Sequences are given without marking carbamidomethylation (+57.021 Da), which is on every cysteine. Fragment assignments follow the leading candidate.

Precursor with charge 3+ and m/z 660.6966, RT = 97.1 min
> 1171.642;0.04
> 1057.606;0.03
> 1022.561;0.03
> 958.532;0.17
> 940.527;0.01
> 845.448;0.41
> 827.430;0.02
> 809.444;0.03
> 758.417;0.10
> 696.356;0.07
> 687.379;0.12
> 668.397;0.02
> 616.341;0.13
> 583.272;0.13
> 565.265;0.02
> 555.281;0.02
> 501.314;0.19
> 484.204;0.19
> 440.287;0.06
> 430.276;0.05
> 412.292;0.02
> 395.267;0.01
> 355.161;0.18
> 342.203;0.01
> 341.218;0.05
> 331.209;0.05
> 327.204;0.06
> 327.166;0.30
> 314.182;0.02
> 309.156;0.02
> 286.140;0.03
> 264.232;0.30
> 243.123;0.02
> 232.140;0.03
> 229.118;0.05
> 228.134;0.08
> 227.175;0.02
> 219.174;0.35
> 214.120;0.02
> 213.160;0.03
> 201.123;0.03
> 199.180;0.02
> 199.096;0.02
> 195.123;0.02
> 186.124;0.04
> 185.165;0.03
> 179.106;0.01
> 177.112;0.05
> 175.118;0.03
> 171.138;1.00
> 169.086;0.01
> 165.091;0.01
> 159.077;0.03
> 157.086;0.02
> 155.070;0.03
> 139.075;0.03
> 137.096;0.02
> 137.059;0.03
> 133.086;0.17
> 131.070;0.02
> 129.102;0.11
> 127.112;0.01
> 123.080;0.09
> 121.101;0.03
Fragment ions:
y1 +R: 175.12
y2 +G: 232.14
y3 +V: 331.21
y4 +V: 430.28
y5 +A: 501.31
y6 +D: 616.34
y7 +A: 687.38
y8 +A: 758.42
y9 +S: 845.45
y10 +I: 958.53
y11 +V: 1057.61
y12 +N: 1171.64
b4: 355.16
b5 +E: 484.20
b6 +V: 583.27
b7 +I: 696.36
b8 +L: 809.44
y3-NH3: 314.18
y9-H2O: 827.43
y10-H2O: 940.53
b6-H2O: 565.27
a4: 327.17
a6: 555.28
GVE internal: 286.14
LNV internal: 327.20
ILN internal: 341.22
EVI internal: 342.20
VILN internal: 440.29
Leading candidate: (pyro)-QSGVEVILNVISAADAVVGR
How sure: very strong
Modifications: cyclisation to pyroglutamate on the N-terminus | Calculated monoisotopic mass: 1979.0688 Da | Precursor mass error: -0.4 ppm | Share of listed intensity explained: 48% | Order not shown by the fragments: Q1-V4

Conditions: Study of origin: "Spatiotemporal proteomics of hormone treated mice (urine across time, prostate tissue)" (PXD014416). The sample analysed here came from Mus musculus. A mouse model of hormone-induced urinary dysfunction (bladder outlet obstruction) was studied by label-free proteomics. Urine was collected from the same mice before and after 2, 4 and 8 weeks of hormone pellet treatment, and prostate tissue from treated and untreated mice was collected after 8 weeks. Recorded for this sample: material: prostate; treatment: untreated; time: 8 weeks. Cleaved with trypsin. Acquisition details: instrument Q Exactive, fragmentation HCD.